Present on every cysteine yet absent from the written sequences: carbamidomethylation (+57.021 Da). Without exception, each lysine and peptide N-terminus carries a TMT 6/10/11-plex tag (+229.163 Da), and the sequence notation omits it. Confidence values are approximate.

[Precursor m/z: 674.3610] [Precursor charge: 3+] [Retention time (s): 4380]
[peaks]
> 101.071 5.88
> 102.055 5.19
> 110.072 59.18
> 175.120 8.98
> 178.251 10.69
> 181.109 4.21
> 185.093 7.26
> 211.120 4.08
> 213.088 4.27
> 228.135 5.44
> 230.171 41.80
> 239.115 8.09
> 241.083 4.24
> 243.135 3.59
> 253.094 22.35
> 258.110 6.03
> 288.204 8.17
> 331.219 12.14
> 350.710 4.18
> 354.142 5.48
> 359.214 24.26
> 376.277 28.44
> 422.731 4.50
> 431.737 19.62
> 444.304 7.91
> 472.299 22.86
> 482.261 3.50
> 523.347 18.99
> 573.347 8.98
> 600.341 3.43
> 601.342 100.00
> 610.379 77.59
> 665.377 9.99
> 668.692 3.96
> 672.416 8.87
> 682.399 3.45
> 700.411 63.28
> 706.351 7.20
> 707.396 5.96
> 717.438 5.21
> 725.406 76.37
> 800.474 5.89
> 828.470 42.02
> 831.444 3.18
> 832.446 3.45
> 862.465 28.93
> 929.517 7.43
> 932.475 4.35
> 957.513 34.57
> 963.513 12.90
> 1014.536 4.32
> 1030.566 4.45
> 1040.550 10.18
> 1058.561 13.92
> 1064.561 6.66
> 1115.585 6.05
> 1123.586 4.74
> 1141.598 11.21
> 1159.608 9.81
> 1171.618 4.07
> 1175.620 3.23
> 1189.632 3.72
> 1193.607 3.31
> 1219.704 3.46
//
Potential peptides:
  EIEVQETTHDSFK, 99%
Calculated mass: 2020.0519 Da
Precursor error: +4.6 ppm
Matched intensity: 89%
Bonds covered: 12 of 12
Taxon: Desulfitobacterium hafniense
Precursor neutral mass: 2020.061 Da
Order not shown by the fragments: none
Peaks accounted for: 101.071 [imm(Q)], 102.055 [imm(E)], 110.072 [imm(H)], 211.120 [internal-TH-CO], 228.135 [internal-VQ], 230.171 [whole tag], 239.115 [internal-TH], 243.135 [internal-IE], 253.094 [internal-HD], 258.110 [internal-QE], 331.219 [a1], 354.142 [internal-THD], 359.214 [b1], 376.277 [y1], 422.731 [y5-H2O++], 431.737 [y5++], 444.304 [a2], 472.299 [b2], 482.261 [y6++], 523.347 [y2], 573.347 [a3], 601.342 [b3], 610.379 [y3], 668.692 [prec-NH3+++], 672.416 [a4], 682.399 [b4-H2O], 700.411 [b4], 706.351 [b10++], 707.396 [y4-H2O], 725.406 [y4], 800.474 [a5], 828.470 [b5], 862.465 [y5], 929.517 [a6], 957.513 [b6], 963.513 [y6], 1030.566 [a7], 1040.550 [b7-H2O], 1058.561 [b7], 1064.561 [y7], 1141.598 [b8-H2O], 1159.608 [b8], 1193.607 [y8]

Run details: Species: Desulfitobacterium hafniense DCB-2. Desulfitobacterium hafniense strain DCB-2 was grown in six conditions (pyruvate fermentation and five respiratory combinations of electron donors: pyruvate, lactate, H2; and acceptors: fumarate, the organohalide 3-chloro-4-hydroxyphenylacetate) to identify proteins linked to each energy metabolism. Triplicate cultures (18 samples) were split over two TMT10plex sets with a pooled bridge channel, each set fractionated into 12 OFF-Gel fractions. Sample details: strain: DCB-2; material: cells; extract: OFF-Gel peptide fraction; fraction: 02. Proteins were subjected to digestion with trypsin. Setup: Orbitrap Fusion Lumos, HCD.